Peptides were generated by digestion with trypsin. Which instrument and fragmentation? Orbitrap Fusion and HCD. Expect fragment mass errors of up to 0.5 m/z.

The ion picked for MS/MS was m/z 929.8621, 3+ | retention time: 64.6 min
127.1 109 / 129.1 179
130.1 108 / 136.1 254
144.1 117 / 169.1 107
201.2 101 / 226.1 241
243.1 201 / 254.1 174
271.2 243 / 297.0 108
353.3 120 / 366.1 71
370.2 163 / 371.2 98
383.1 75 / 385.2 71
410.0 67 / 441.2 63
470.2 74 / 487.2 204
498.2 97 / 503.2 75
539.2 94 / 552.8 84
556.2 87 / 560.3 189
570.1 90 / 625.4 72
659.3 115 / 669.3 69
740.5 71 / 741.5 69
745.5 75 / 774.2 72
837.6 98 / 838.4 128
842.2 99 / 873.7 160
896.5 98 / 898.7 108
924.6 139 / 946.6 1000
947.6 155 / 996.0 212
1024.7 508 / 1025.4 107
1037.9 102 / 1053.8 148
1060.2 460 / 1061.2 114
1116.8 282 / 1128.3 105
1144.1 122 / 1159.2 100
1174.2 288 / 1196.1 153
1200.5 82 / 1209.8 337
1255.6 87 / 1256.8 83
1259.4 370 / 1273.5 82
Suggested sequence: K(+43.01)VVADIAGVPAQINIAEVRKPELDAK (uncertain, 40%); another sequence or form (uncertain, 60%)
Precursor neutral mass: 2786.564 Da
Fragment matches:
mz,ion
129.1,y_1-H2O
136.1,b_2^2
144.1,a_1
201.2,y_2-NH3
243.1,a_2
254.1,b_2-NH3
271.2,b_2
353.3,b_3-NH3
370.2,b_3
441.2,b_4
556.2,b_5
669.3,b_6
740.5,b_7
896.5,b_9
946.6,y_17^2
996.0,y_18^2
1024.7,y_19^2
1060.2,y_20^2
1116.8,y_21^2
1174.2,y_22^2
1209.8,y_23^2
1255.6,y_11
1259.4,y_24^2